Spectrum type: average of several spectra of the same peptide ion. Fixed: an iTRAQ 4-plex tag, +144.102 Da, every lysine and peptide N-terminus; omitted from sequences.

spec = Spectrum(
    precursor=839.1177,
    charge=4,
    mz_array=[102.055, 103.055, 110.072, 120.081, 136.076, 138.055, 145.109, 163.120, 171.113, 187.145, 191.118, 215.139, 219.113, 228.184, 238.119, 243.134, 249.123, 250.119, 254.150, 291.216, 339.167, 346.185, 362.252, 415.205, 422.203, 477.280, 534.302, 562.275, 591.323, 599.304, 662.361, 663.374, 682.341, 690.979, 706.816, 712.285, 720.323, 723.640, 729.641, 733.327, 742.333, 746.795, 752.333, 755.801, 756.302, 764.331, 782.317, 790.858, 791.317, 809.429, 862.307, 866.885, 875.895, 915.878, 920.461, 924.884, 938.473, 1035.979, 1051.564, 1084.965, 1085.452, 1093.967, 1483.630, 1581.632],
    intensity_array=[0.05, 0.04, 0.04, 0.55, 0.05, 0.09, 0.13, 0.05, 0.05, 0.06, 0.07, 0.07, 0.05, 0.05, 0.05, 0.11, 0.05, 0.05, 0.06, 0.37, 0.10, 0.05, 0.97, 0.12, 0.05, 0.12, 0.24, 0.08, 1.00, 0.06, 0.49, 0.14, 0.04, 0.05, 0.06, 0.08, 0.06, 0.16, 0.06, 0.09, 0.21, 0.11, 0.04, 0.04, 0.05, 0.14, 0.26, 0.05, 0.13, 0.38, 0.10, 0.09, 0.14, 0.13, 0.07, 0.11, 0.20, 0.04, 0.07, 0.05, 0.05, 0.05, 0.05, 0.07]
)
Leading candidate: SNS(ph)FSDEREFSAPST(ph)PTGTLEFAGGDAK - 60% / SNS(ph)FSDEREFSAPS(ph)TPTGTLEFAGGDAK - 20% / SNSFS(ph)DEREFSAPST(ph)PTGTLEFAGGDAK - 5%
What each peak is for the leading candidate: immonium E 102.055 | immonium F 120.081 | intact tag 145.109 | internal-TL-CO 187.145 | internal-FA-CO 191.118 | internal-TL 215.139 | internal-FA 219.113 | internal-LE 243.134 | y_1 291.216 | b_2 346.185 | y_2 362.252 | b_3-H3PO4 415.205 | y_3 477.280 | y_4 534.302 | b_4-H3PO4 562.275 | y_5 591.323 | internal-PTGTLE 599.304 | y_6 662.361 | y_6 13C 663.374 | b_11-H3PO4^2 706.816 | b_10^2 712.285 | b_12-H3PO4^2 742.333 | b_11-H2O^2 746.795 | b_11^2 755.801 | b_11^2 13C 756.302 | b_6-H3PO4 764.331 | b_12-H2O^2 782.317 | b_13-H3PO4^2 790.858 | b_12^2 791.317 | y_7 809.429 | b_6 862.307 | y_8-H2O 920.461 | b_15-H3PO4^2 924.884 | y_8 938.473 | y_9 1051.564 | b_12 1581.632

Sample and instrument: The sample derives from Mus musculus. MS2 fragmentation method: HCD.